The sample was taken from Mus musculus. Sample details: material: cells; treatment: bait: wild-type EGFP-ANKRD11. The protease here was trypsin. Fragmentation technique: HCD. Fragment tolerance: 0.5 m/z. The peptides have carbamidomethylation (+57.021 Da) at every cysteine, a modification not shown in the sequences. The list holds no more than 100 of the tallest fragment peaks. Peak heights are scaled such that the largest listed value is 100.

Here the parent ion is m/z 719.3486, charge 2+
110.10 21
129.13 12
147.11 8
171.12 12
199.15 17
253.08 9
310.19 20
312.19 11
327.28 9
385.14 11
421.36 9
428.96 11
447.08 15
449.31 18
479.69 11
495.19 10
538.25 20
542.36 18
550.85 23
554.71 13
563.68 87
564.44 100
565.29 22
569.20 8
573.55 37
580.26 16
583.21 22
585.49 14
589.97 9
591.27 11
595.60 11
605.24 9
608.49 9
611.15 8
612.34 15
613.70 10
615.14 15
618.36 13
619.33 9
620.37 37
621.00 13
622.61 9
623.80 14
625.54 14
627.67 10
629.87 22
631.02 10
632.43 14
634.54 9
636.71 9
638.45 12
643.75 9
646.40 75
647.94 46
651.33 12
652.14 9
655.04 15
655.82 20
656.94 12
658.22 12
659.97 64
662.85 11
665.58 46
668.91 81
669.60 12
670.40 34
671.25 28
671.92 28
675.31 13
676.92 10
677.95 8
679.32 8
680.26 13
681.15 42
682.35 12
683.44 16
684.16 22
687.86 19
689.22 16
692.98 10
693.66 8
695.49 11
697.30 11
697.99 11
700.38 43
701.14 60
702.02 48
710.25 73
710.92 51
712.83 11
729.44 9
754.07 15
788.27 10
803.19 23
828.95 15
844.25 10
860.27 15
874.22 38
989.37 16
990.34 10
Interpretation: TPLHDAANNGHYK
Estimated probability: 0.99
Molecular formula: C62H92N20O20
Calculated mass: 1436.6797 Da
Cleavages seen: 9 of 12
Protein match: Ankyrin repeat domain-containing protein 11 (Ankrd11, E9Q4F7)
Residues: 236-248
Taxon: Mus musculus
Specificity: one end was not made by the enzyme
Stretches of unproven order: A7-G10
Fragment annotation: H immonium (110.10), y1 (147.11), a2 (171.12), b2 (199.15), y2 (310.19), b3 (312.19), y3 (447.08), b4 (449.31), y10 2+ (563.68), y11 2+ (620.37), b12 2+ (646.40), y12 2+ (668.91), precursor-H2O 2+ (710.25), y7 (803.19), y8 (874.22), y9 (989.37), y9 13C (990.34)